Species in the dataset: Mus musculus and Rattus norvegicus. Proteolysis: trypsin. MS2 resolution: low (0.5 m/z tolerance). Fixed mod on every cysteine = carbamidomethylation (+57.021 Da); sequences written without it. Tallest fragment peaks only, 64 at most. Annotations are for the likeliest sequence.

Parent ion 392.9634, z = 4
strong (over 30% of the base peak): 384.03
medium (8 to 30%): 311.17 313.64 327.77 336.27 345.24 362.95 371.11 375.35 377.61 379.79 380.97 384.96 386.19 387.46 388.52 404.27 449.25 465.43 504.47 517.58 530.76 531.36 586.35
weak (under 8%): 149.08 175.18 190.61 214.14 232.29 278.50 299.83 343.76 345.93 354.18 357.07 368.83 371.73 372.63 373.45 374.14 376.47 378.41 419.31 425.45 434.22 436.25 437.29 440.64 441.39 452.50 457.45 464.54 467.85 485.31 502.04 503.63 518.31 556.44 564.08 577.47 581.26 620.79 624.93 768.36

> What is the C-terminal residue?
R (arginine).

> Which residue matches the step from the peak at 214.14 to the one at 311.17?
That is a gap of 97.03, so it matches proline (P) (residue mass 97.05).

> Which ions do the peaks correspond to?
m/z 175.18: y1
m/z 214.14: b2
m/z 311.17: b3
m/z 327.77: y5^2 or b6-18^2
m/z 386.19: y3-18
m/z 404.27: y3
m/z 449.25: y7^2 or b8-18^2
m/z 517.58: y4 or b9-18^2
m/z 530.76: y8^2
m/z 581.26: y9^2

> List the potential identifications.
RGPPTYNEHITKR (99%)